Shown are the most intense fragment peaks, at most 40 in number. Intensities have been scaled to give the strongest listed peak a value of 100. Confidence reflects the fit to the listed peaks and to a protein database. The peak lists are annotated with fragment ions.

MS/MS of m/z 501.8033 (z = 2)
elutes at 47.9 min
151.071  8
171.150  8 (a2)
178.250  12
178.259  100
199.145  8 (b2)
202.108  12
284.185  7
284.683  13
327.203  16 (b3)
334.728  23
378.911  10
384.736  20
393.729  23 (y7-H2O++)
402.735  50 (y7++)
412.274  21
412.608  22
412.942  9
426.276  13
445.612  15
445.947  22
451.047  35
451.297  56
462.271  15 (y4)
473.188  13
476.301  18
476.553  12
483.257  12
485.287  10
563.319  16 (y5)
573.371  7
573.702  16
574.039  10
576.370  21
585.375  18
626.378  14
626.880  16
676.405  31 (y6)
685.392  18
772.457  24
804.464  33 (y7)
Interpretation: VVQITPAFK, probability 99%
Molecular formula: C48H79N11O12; Theoretical neutral mass: 1001.5910 Da; Error: +1.1 ppm; Share of listed intensity explained: 25%; Bond coverage: 4 of 8; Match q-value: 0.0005; Neutral mass: 1001.592 Da; Order not fixed by the main ion series: P6-K9

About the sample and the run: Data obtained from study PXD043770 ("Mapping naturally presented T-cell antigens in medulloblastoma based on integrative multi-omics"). Sample from Homo sapiens. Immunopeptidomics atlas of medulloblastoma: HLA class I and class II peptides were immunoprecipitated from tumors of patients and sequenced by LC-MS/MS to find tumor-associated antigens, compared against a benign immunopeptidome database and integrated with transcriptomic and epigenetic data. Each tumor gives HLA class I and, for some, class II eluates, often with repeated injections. Sample details: material: brain tumor tissue; clinical group: medulloblastoma; extract: HLA class I immunoprecipitation (W6/32). These peptides were analyzed without prior protease digestion. For these measurements the instrument was Orbitrap Fusion Lumos and fragmentation was done by CID.